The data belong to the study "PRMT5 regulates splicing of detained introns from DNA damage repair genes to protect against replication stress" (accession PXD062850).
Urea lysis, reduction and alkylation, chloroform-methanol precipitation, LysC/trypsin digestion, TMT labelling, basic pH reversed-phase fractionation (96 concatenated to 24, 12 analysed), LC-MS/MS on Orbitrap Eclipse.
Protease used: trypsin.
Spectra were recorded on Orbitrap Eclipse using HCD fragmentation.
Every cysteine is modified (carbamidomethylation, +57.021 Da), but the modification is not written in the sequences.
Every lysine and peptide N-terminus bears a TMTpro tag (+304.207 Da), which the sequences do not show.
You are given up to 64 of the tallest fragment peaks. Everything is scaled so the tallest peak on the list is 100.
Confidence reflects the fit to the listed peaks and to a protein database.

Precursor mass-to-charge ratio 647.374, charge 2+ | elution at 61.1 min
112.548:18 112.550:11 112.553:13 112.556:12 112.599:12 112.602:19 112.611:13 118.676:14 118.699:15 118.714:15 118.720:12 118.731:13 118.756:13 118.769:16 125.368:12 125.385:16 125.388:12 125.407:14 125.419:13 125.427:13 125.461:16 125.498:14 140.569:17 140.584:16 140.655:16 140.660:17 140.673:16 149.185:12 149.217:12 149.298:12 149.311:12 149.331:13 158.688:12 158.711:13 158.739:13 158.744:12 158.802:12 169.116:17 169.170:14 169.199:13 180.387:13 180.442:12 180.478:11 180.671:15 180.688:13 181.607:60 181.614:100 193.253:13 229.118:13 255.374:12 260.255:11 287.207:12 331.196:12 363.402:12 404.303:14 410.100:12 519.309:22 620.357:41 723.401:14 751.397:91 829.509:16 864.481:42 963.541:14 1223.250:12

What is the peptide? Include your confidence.
VDTMIVQAI (very likely, 95%)

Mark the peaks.
y3 at 331.196; b2 at 519.309; b3 at 620.357; a4 at 723.401; b4 at 751.397; b5 at 864.481; b6 at 963.541

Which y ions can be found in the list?
y3.